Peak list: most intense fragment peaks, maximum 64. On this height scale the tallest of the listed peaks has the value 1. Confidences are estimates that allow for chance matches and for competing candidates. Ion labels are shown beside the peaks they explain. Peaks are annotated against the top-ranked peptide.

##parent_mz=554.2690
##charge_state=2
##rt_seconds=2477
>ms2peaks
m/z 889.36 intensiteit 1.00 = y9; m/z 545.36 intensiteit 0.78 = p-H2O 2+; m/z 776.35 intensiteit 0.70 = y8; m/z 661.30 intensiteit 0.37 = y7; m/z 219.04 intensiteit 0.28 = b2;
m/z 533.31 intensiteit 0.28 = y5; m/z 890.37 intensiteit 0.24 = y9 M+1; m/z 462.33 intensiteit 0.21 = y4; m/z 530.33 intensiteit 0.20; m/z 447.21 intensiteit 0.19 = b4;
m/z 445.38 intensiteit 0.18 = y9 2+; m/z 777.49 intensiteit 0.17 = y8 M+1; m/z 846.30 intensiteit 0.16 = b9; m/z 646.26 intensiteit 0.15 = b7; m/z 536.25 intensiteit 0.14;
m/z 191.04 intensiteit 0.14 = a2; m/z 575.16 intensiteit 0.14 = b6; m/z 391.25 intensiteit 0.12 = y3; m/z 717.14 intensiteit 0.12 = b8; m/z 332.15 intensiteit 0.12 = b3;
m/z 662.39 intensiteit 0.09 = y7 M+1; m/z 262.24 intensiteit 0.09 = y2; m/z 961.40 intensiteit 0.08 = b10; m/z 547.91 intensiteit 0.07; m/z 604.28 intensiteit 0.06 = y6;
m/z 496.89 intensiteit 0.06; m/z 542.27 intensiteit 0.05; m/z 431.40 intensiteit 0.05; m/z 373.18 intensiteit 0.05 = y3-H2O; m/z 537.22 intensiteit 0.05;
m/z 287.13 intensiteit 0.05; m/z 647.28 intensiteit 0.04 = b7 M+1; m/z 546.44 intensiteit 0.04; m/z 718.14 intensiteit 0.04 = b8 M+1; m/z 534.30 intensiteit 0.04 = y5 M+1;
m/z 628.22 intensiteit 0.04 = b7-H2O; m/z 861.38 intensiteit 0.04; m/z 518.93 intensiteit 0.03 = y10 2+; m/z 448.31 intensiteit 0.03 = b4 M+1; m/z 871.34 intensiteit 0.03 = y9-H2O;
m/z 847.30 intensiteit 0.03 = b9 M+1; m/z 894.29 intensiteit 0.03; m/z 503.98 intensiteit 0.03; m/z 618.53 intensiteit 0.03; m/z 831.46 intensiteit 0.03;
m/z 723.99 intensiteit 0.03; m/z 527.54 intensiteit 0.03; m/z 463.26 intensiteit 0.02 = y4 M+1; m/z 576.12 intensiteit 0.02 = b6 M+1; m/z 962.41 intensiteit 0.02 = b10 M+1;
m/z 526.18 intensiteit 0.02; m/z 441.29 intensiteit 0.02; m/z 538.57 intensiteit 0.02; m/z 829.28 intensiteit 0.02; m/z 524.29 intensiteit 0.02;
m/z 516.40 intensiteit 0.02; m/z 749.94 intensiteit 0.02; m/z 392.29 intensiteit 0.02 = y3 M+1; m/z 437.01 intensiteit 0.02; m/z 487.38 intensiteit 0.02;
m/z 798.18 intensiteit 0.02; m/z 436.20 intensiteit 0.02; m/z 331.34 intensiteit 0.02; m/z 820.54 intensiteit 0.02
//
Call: AFLDGAAAEDK
Assignment confidence: near certain, 99%
Modifications: none | Molecular formula: C48H74N12O18 | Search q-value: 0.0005 | Protein: Glucose-6-phosphate isomerase (pgi, A0A1M5WR47) | Location: 294-304 | Measured neutral mass: 1106.523 Da

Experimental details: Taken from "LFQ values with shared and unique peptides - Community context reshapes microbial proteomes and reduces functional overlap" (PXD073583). Recorded for this sample: medium: YCFA medium. The enzyme used for digestion was trypsin. Fragment ions were generated by CID. Low-resolution MS/MS; allow 0.5 m/z on fragment masses.